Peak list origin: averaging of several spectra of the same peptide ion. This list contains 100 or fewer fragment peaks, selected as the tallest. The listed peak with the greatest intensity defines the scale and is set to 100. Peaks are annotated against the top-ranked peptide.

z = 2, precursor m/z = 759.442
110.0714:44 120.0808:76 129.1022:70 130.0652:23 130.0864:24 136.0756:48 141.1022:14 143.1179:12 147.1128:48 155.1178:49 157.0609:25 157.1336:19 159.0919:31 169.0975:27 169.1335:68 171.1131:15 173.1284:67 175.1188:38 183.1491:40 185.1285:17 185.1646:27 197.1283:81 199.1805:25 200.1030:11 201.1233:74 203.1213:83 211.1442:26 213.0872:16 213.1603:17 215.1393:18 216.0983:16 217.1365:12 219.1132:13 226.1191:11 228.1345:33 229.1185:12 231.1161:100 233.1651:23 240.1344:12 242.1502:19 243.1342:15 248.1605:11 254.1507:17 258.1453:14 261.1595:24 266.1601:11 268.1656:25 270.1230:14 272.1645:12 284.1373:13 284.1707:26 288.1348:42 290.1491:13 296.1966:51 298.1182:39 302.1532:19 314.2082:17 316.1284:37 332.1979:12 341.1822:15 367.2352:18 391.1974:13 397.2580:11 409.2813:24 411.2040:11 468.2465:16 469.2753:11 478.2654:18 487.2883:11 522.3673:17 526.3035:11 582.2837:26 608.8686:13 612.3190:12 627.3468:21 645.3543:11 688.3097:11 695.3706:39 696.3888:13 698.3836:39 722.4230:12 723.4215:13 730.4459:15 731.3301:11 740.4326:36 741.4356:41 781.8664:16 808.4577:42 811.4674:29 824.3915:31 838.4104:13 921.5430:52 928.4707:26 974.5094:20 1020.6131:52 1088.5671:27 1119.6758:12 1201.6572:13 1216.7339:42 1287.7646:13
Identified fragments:
mz,ion
147.1128,y1 +K
248.1605,y2 +T
468.2465,y4 +GY
582.2837,y5 +N
695.3706,y6 +I
808.4577,y7 +L
921.5430,y8 +L
1020.6131,y9 +V
1119.6758,y10 +V
1216.7339,y11 +P
608.8686,y11(2+)
1287.7646,y12 +A
231.1161,b2 +VM
302.1532,b3 +A
129.1022,y1-H2O
130.0864,y1-NH3
203.1213,a2
268.1656,int APV
296.1966,int PVV
367.2352,int APVV
409.2813,int PVVL
522.3673,int PVVLL
136.0756,immonium Y
Best candidate: VMAPVVLLINGYTK
Match probability: 0.99
PTMs: none
Molecular formula: C71H120N16O18S
Calculated mass: 1516.8687 Da
Matched intensity: 32%
Source protein: Magnesium-transporting ATPase, P-type 1 (mgtA, P0ABB8)
Protein positions: 298-311
Taxon: Escherichia coli
Order taken from the database: V1-M2, G11-Y12

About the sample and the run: In terms of species, the sample is from Escherichia coli. Fragmentation was carried out by HCD.